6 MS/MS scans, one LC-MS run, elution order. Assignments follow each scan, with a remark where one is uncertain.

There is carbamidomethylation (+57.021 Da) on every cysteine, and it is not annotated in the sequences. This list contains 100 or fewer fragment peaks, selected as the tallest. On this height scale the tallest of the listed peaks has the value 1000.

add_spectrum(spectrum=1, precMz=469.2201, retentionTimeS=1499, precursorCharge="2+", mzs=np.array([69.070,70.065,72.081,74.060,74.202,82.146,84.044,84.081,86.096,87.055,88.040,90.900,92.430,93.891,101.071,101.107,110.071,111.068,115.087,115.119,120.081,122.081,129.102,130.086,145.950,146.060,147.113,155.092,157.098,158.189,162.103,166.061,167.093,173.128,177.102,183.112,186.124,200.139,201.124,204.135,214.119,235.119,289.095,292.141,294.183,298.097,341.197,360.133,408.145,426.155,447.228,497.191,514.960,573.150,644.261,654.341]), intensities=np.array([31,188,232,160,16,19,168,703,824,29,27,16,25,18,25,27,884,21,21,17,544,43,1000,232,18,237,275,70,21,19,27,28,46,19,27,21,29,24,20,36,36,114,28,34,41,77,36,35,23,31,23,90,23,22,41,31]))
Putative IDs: {"HCQAFFK": "75%"}
Fragment matches:
* 84.04 = imm Q-NH3
* 84.08 = imm K-NH3
* 101.07 = imm Q
* 101.11 = imm K
* 110.07 = imm H
* 120.08 = imm F
* 129.10 = y1-H2O
* 130.09 = y1-NH3
* 147.11 = y1
* 294.18 = y2
* 298.10 = b2
* 360.13 = internal-CQA
* 408.15 = b3-H2O
* 426.16 = b3
* 497.19 = b4
* 644.26 = b5

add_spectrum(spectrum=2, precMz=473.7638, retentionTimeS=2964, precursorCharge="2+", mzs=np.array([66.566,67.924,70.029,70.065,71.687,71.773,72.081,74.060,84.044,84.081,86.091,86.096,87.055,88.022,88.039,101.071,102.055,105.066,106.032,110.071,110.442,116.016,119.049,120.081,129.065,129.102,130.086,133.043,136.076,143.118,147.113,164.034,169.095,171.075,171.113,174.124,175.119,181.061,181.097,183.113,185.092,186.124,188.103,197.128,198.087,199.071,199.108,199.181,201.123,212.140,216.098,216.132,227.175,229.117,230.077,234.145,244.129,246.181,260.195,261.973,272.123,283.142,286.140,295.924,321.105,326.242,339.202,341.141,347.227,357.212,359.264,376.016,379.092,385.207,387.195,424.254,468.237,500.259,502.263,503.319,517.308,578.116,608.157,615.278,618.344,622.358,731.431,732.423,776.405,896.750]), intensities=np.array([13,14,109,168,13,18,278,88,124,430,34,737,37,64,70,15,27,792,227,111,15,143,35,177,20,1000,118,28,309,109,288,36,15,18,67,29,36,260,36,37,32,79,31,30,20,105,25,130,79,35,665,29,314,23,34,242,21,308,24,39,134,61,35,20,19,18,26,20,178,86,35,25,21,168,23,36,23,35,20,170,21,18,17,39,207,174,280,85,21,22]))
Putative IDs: {"SQIDGVISK": "95%"}
Backbone bonds with an ion: 6 of 8
Fragment matches:
* 72.08 = imm V
* 84.04 = imm Q-NH3
* 84.08 = imm K-NH3
* 86.10 = imm L/I
* 88.04 = imm D
* 101.07 = imm Q
* 129.10 = y1-H2O
* 130.09 = y1-NH3
* 147.11 = y1
* 188.10 = a2
* 198.09 = b2-H2O
* 199.07 = b2-NH3
* 216.10 = b2
* 216.13 = y2-H2O
* 234.15 = y2
* 272.12 = internal-DGV
* 286.14 = internal-IDG
* 347.23 = y3
* 357.21 = y7-H2O(2+)
* 385.21 = internal-IDGV
* 503.32 = y5
* 618.34 = y6
* 731.43 = y7

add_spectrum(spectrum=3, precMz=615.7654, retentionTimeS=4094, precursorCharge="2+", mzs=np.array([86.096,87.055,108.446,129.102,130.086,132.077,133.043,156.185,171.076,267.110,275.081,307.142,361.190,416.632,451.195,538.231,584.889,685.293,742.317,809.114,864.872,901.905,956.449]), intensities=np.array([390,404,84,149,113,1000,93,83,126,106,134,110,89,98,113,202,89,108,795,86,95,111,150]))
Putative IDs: unidentified

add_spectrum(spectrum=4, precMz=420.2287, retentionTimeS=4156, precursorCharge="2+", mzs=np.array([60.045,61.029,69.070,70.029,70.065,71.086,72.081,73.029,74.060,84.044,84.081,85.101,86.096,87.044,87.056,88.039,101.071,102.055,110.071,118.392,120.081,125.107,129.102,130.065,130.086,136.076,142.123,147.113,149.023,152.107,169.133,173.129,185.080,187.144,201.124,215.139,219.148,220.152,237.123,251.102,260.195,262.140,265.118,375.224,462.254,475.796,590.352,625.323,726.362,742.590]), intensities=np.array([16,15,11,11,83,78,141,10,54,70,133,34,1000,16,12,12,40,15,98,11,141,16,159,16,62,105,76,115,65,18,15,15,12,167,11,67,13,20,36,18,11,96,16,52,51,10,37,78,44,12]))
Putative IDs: {"LTYSLDK": "95%"}
Backbone bonds with an ion: 6 of 6
Fragment matches:
* 60.05 = imm S
* 74.06 = imm T
* 84.08 = imm K-NH3
* 86.10 = imm L/I
* 88.04 = imm D
* 129.10 = y1-H2O
* 130.09 = y1-NH3
* 136.08 = imm Y
* 147.11 = y1
* 173.13 = internal-SL-CO
* 187.14 = a2
* 201.12 = internal-SL
* 215.14 = b2
* 237.12 = internal-TY-CO
* 251.10 = internal-YS
* 262.14 = y2
* 265.12 = internal-TY
* 375.22 = y3
* 462.25 = y4
* 625.32 = y5
* 726.36 = y6

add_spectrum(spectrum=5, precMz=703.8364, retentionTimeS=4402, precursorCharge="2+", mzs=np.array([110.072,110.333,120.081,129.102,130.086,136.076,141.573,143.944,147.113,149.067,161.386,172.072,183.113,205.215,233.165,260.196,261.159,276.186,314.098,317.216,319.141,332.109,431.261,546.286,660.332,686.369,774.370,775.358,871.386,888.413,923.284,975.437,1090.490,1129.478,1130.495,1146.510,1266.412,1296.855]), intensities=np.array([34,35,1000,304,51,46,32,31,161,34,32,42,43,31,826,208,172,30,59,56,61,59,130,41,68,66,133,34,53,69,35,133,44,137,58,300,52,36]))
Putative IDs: {"LFGNSNNNDNGLK": "90%", "LFGNSNNNNDGLK": "5%"}
Another sequence also explains some of the peaks.
Backbone bonds with an ion: 10 of 12
From protein: Cytotoxin-associated protein A (CagA, A0A455X855)
Fragment matches, taking the likeliest candidate:
* 120.08 = imm F
* 129.10 = y1-H2O
* 130.09 = y1-NH3
* 147.11 = y1
* 172.07 = internal-GN
* 233.17 = a2
* 260.20 = y2
* 261.16 = b2
* 317.22 = y3
* 319.14 = internal-FGN
* 431.26 = y4
* 546.29 = y5
* 660.33 = y6
* 774.37 = y7
* 871.39 = y8-NH3
* 888.41 = y8
* 975.44 = y9
* 1146.51 = y11

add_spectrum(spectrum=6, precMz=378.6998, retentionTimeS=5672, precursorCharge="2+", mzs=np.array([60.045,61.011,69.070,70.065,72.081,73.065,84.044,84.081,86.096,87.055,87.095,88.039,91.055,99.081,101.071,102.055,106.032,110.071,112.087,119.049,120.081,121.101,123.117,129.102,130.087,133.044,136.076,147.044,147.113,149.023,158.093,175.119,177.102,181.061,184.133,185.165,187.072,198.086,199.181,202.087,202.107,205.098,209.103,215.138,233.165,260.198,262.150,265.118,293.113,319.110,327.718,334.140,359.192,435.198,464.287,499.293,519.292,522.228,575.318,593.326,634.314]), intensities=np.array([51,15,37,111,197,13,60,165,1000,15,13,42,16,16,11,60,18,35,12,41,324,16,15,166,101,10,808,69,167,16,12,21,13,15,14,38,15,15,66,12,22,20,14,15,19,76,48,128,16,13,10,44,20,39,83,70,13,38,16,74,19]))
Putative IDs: unknown

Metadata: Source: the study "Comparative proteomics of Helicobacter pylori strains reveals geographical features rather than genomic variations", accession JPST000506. The sample: organism: Helicobacter pylori. Proteolytic enzyme: trypsin.